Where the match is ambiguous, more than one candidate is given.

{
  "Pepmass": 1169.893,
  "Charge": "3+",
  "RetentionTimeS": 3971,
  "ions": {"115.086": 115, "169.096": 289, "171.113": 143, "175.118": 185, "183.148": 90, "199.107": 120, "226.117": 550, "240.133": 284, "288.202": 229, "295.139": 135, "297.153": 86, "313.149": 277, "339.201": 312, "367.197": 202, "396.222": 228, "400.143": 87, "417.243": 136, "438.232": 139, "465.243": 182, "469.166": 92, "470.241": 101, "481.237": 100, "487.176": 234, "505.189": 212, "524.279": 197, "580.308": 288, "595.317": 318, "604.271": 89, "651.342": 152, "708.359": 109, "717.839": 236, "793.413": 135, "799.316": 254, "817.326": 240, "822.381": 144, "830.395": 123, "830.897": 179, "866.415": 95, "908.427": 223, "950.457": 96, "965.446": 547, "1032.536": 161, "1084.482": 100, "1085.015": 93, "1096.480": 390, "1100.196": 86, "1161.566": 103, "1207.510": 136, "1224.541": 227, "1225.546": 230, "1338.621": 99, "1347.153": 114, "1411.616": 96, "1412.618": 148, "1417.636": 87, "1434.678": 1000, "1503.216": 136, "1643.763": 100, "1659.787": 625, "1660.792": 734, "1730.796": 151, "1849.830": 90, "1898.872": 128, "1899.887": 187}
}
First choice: SGGSSEPSQPAVQQAPTPAAPQPLQMGPC[+57.0215]AYEIR (fairly confident)
Elemental formula: C149H235N43O51S2
Intensity explained: 79%
Protein match: Coiled-coil-helix-coiled-coil-helix domain-containing protein 10, mitochondrial (CHCHD10, Q8WYQ3)
Position in protein: 74-107
Taxon: Homo sapiens
Order not shown by the fragments: S1-E6, P7-Q9, P10-V12, Q13-A20, P21-Q22, P23-L24, P28-C29
Explained peaks:
m/z 169.096: internal PA
m/z 171.113: internal AV
m/z 175.118: y1
m/z 199.107: internal PT
m/z 226.117: internal QP
m/z 240.133: internal PAA
m/z 288.202: y2
m/z 295.139: internal PSQ-H2O
m/z 297.153: internal QPA
m/z 313.149: internal PSQ
m/z 339.201: internal QPL
m/z 367.197: internal APTP
m/z 396.222: internal QPAV
m/z 417.243: y3
m/z 438.232: internal PTPAA
m/z 465.243: internal PAAPQ
m/z 470.241: internal PLQM
m/z 481.237: internal PSQPA
m/z 487.176: b6-H2O
m/z 505.189: b6
m/z 524.279: internal PAVQQ
m/z 580.308: y4
m/z 595.317: internal PAVQQA
m/z 651.342: y5
m/z 717.839: y12(2+)
m/z 799.316: b9-H2O
m/z 817.326: b9
m/z 830.395: y14(2+)
m/z 830.897: y14(2+) iso1
m/z 908.427: y7
m/z 965.446: y8
m/z 1084.482: b12
m/z 1096.480: y9
m/z 1207.510: y10-NH3
m/z 1224.541: y10
m/z 1225.546: y10 iso1
m/z 1417.636: y12-NH3
m/z 1434.678: y12
m/z 1659.787: y14
m/z 1660.792: y14 iso1

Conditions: Biological source: Homo sapiens. Conditions of this sample: clinical group: histologically normal; time: adult; material: heart; extract: SDS-PAGE gel protein fractionation; method: gel fractionation, LTQ Orbitrap Elite; fraction: 19. Which fragmentation method? HCD.